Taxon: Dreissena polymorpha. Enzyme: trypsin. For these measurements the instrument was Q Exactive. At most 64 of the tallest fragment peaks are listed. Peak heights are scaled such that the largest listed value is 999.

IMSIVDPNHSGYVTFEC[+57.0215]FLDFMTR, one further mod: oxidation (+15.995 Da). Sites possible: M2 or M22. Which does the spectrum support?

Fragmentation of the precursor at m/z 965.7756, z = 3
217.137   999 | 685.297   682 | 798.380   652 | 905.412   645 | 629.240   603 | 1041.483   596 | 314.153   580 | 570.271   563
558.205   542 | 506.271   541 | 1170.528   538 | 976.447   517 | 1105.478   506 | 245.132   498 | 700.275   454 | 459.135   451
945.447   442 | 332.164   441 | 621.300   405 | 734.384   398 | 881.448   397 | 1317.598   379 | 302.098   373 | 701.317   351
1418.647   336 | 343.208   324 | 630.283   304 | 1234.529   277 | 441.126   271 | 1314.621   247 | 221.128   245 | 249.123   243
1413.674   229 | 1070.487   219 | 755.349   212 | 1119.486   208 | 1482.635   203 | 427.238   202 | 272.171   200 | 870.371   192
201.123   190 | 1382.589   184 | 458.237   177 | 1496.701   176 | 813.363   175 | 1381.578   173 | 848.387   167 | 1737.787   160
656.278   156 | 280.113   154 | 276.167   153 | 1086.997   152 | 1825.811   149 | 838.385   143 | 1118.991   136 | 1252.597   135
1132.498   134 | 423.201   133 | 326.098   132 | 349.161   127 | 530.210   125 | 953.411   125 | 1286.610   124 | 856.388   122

Agreement with y4 at 570.271, y5 at 685.297 and y6 at 798.380 is found for M22 but not for M2. The residue carrying it is M22: IMSIVDPNHSGYVTFEC[+57.0215]FLDFM[+15.9949]TR.

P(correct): 0.99
Fragment annotation:
276.167,y2
423.201,y3
570.271,y4
685.297,y5
798.380,y6
945.447,y7
1105.478,y8
1234.529,y9
1381.578,y10
1482.635,y11
1118.991,y18^2+
245.132,b2
332.164,b3
1314.621,b12
1413.674,b13
506.271,y4-CH4SO
621.300,y5-CH4SO
734.384,y6-CH4SO
881.448,y7-CH4SO
1041.483,y8-CH4SO
1170.528,y9-CH4SO
1418.647,y11-CH4SO
1737.787,y14-CH4SO
1086.997,y18-CH4SO^2+
1317.598,y22-NH3^2+
314.153,b3-H2O
427.238,b4-H2O
1496.701,b14-H2O
217.137,a2
1286.610,a12
201.123,SI internal
221.128,TF-CO internal
249.123,TF internal
349.161,PNH internal
656.278,PNHSGY internal
1119.486,y18^2+ isotope
1382.589,y10 isotope